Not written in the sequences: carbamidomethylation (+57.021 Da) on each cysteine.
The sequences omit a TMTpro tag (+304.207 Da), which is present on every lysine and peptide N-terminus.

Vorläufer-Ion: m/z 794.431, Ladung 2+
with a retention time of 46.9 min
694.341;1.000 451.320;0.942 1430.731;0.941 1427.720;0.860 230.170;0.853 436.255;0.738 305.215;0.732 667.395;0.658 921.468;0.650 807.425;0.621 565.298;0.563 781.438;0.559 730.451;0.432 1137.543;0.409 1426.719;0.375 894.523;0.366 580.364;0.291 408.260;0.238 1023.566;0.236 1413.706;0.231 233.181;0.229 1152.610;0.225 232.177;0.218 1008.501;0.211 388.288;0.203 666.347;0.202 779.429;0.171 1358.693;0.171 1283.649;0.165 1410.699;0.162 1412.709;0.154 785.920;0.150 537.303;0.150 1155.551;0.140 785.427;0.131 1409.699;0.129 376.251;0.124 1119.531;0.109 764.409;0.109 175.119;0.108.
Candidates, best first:
  MEELNSEK [99%]
Backbone bonds with an ion: 7 of 7 | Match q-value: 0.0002 | From protein: Glycogen debranching enzyme (AGL, P35573) | Order not fixed by the main ion series: none
Identified fragments: 305.22 is intact tag; 408.26 is a1; 436.26 is b1; 451.32 is y1; 537.30 is a2; 565.30 is b2; 580.36 is y2; 666.35 is a3; 667.40 is y3; 694.34 is b3; 764.41 is y4-NH3; 779.43 is a4; 781.44 is y4; 785.43 is parent-H2O²⁺; 785.92 is parent-NH3²⁺; 807.43 is b4; 894.52 is y5; 921.47 is b5; 1008.50 is b6; 1023.57 is y6; 1119.53 is b7-H2O; 1137.54 is b7; 1152.61 is y7

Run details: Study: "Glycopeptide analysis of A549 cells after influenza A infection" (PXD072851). Sample conditions: organism: Homo sapiens; influenza A virus; strain: A549; material: cells; fraction: F14. Cleavage enzyme: trypsin. Fragmentation technique: HCD.